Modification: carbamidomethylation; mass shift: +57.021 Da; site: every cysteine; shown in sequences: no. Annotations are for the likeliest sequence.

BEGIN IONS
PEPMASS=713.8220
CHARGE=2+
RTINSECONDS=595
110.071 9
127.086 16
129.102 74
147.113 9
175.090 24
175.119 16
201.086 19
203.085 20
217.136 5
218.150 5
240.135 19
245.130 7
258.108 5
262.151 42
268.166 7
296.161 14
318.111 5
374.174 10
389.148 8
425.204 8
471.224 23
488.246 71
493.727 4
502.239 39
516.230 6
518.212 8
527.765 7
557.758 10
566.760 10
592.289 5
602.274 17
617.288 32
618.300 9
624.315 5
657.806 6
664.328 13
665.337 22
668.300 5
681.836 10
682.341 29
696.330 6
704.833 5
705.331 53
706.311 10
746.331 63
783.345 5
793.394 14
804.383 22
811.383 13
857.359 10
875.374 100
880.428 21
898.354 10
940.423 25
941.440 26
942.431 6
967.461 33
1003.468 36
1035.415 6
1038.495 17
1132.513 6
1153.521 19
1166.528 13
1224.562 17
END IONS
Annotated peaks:
ion	m/z
y9	967.461
a2	175.090
y6	665.337
y8	880.428
b2	203.085
y11	1153.521
y10	1038.495
y12	1224.562
y1	175.119
y7	793.394
b4	389.148
ID: AMADASSQGNYGVR
How sure: 99%
Calculated mass: 1425.6307 Da
Mass error: -0.9 ppm
Intensity explained: 18%
Backbone bonds with an ion: 8 of 13
Order not shown by the fragments: A1-M2, G9-V13
Likely interfering peptide: LMELHGEGGASGAAK, 2+, precursor 714.35. Ions: y1 147.113, y2 218.150, b2 245.130, b3 374.174, b5 624.315, y10 804.383, y11 941.440

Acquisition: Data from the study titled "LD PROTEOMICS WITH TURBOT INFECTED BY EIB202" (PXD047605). The analysed material came from Scophthalmus maximus. Sample details: material: liver lipid droplets; time: 48 hours post-injection; treatment: PBS injection (control). Proteolysis: trypsin. Peptides were fragmented with HCD and the spectra were recorded on Q Exactive HF.